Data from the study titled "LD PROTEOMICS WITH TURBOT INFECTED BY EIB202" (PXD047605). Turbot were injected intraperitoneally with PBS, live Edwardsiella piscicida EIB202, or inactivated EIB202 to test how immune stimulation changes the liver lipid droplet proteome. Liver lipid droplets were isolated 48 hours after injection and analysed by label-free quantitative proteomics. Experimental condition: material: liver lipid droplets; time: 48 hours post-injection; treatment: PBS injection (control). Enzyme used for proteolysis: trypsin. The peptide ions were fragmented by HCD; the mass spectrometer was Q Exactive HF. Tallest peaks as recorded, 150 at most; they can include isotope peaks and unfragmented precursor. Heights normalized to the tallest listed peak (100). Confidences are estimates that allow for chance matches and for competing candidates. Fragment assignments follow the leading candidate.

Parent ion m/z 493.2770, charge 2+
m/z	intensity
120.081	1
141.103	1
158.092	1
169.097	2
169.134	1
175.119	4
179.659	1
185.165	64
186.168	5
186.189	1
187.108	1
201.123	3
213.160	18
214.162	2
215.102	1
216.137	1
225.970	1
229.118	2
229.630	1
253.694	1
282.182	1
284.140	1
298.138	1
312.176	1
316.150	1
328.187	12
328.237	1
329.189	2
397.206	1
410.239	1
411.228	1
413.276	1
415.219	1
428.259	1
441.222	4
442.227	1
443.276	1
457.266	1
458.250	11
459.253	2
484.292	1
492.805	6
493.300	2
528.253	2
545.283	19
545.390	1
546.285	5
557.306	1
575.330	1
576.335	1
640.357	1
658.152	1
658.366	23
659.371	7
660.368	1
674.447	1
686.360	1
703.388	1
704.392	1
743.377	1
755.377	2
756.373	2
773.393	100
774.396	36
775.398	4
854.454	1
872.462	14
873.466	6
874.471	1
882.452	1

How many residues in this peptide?
It contains 8 residues.

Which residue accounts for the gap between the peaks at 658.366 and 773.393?
The gap amounts to 115.027; the matching residue is aspartate (D) at residue mass 115.027.

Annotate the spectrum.
175.119 (y1) | 458.250 (y3) | 545.283 (y4) | 658.366 (y5) | 773.393 (y6) | 872.462 (y7) | 213.160 (b2) | 328.187 (b3) | 158.092 (y1-NH3) | 441.222 (y3-NH3) | 528.253 (y4-NH3) | 640.357 (y5-H2O) | 755.377 (y6-H2O) | 756.373 (y6-NH3) | 854.454 (y7-H2O) | 185.165 (a2) | 187.108 (internal VD-CO) | 201.123 (internal LS) | 215.102 (internal VD) | 229.118 (internal DL) | 284.140 (internal PW) | 298.138 (internal DLS-H2O) | 316.150 (internal DLS) | 415.219 (internal VDLS) | 186.168 (a2 isotope) | 214.162 (b2 isotope) | 329.189 (b3 isotope) | 442.227 (y3-NH3 isotope) | 459.253 (y3 isotope) | 546.285 (y4 isotope) | 659.371 (y5 isotope) | 774.396 (y6 isotope) | 775.398 (y6 2nd isotope) | 873.466 (y7 isotope) | 874.471 (y7 2nd isotope)

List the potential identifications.
LVDLSPWR
Confidence: secure, 99%